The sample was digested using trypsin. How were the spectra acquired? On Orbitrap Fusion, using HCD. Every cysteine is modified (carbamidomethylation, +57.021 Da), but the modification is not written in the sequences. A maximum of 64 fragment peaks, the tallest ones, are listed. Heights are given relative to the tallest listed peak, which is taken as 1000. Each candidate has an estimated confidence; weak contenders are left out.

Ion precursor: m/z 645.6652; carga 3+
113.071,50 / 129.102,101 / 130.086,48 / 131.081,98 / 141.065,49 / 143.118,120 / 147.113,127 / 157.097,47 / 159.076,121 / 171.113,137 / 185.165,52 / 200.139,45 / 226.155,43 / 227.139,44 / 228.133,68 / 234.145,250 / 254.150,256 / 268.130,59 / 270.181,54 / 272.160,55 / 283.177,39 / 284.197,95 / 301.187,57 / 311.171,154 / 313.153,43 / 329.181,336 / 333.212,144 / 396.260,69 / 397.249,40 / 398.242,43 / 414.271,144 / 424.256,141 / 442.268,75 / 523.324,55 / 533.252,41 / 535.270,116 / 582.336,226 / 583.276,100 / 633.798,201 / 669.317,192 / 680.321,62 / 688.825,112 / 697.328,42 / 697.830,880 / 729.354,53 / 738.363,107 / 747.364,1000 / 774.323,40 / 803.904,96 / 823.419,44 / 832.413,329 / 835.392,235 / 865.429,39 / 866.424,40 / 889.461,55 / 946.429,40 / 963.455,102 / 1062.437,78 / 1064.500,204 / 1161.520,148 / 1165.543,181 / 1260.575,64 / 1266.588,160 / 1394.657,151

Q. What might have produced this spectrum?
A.
- GTLGIVGATTTQHYSDVSK | confident

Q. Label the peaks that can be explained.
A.
147.113 → y1
234.145 → y2
333.212 → y3
535.270 → y5
835.392 → y7
963.455 → y8
1064.500 → y9
1165.543 → y10
583.276 → y10++
1266.588 → y11
633.798 → y11++
669.317 → y12++
1394.657 → y13
697.830 → y13++
747.364 → y14++
803.904 → y15++
832.413 → y16++
159.076 → b2
272.160 → b3
329.181 → b4
442.268 → b5
129.102 → y1-H2O
130.086 → y1-NH3
680.321 → y6-H2O
946.429 → y8-NH3
688.825 → y13-H2O++
738.363 → y14-H2O++
823.419 → y16-H2O++
141.065 → b2-H2O
254.150 → b3-H2O
311.171 → b4-H2O
424.256 → b5-H2O
523.324 → b6-H2O
131.081 → a2
301.187 → a4
414.271 → a5
143.118 → LG-CO internal
157.097 → VG internal
171.113 → LG internal
228.133 → VGA internal
270.181 → GIV internal
284.197 → LGI internal

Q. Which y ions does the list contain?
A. y1, y2, y3, y5, y7, y8, y9, y10, y11, y12, y13, y14, y15 and y16.

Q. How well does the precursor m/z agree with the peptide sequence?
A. -0.4 ppm, based on a calculated m/z of 645.6654.

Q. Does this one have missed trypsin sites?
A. Missed sites: 0.

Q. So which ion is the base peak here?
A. m/z 747.364 = y14++; the last 14 residues (VGATTTQHYSDVSK), charge 2+.